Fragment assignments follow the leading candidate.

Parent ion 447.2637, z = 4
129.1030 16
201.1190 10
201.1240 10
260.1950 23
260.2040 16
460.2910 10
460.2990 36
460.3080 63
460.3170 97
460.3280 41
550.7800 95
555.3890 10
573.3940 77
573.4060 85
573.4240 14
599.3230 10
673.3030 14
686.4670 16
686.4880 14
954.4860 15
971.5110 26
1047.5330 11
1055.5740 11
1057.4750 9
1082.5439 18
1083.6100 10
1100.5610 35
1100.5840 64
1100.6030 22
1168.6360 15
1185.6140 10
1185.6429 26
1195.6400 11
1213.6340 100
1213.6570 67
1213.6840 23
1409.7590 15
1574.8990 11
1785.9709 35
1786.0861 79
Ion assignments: 129.1030 = y1-H2O, 201.1240 = int(TV), 260.1950 = y2, 460.3170 = y4, 550.7800 = b10++, 555.3890 = y5-H2O, 573.3940 = y5, 954.4860 = b9-NH3, 971.5110 = b9, 1082.5439 = b10-H2O, 1100.5610 = b10, 1185.6429 = a11, 1195.6400 = b11-H2O, 1213.6340 = b11, 1213.6570 = y11-NH3, 1409.7590 = b13-H2O
Possible peptides:
- KGEIKTEGQELITVIK [0.90]
PTMs: none; Precursor error: +0.5 ppm; Matched intensity: 50%; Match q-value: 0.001; Source protein: Interferon gamma receptor 1 (IFNGR1, P15260); Position in protein: 435-450; Species: Homo sapiens

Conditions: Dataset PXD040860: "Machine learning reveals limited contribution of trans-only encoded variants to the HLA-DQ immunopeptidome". Sample organism: Homo sapiens. Sample conditions: run type: fraction series; strain: IHW09093; material: HLA-homozygous B lymphoblastoid cells; medium: RPMI with 15% fetal bovine serum and sodium pyruvate; extract: HLA-DQ-bound peptides (SPVL3 antibody affinity eluate); fraction: RP-HPLC fraction 21. The workflow contained no protease digestion step. Mass spectrometer: TripleTOF 5600.